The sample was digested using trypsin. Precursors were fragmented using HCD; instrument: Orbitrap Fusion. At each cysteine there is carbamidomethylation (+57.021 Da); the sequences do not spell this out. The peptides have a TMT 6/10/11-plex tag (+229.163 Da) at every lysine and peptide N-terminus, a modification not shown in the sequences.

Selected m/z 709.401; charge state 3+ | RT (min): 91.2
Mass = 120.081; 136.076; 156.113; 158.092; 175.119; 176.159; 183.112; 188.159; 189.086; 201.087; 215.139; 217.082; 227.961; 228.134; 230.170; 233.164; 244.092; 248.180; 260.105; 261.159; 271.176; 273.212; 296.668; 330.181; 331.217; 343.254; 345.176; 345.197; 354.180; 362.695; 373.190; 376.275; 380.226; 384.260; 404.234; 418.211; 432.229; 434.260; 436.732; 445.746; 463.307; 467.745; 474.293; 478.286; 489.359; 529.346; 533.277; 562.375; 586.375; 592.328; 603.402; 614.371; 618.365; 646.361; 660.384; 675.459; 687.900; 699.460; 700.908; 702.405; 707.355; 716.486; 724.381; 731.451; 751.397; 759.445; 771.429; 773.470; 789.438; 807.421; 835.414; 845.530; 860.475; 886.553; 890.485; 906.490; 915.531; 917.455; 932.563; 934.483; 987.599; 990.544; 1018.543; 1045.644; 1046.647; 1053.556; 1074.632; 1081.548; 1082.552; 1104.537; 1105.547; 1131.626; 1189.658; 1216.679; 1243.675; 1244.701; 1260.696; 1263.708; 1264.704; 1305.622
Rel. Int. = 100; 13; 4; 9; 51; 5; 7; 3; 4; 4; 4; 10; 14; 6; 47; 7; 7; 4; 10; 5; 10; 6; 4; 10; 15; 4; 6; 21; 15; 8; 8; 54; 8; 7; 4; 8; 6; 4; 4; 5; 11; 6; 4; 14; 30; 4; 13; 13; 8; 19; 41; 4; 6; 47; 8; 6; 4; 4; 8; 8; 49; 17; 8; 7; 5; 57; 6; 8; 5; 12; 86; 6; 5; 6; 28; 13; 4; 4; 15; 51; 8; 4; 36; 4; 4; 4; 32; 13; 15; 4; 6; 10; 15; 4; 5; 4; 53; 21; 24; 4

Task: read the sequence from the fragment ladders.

Precursor record: m/z 709.401 | charge 3+ | neutral mass 2125.181 Da.

From the C-terminus, the y series, with water plus one proton (19.018) as its origin:
y1 376.275: +357.257 = K(+229.16)
y2 489.359: +113.084 = L/I
y3 603.402: +114.043 = N
y4 716.486: +113.084 = L/I
y5 845.530: +129.044 = E
y6 932.563: +87.033 = S
y7 1045.644: +113.081 = L/I
Last y -> MH+ (whole peptide): 1080.54 = a stretch of undetermined residues

b ladder (N-terminus first), start = proton (1.007):
b1 331.217: +330.210 = T with the terminal +229.16
b2 478.286: +147.069 = F
b3 592.328: +114.042 = N
b4 707.355: +115.027 = D
b5 835.414: +128.059 = Q
b6 934.483: +99.069 = V
b7 1081.548: +147.065 = F

The peptide TFNDQVFLSELNLK is the match, with a theoretical mass of 2125.183 Da. The masses do not tell L from I, so that choice is not read from the ladders.

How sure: 0.99
Peak labels:
120.08,immonium F
230.17,intact tag
331.22,b1
376.28,y1
478.29,b2
489.36,y2
586.38,y3-NH3
592.33,b3
603.40,y3
699.46,y4-NH3
707.36,b4
716.49,y4
807.42,a5
835.41,b5
845.53,y5
906.49,a6
915.53,y6-NH3
917.46,b6-NH3
932.56,y6
934.48,b6
1045.64,y7
1046.65,y7 M+1
1053.56,a7
1081.55,b7
1082.55,b7 M+1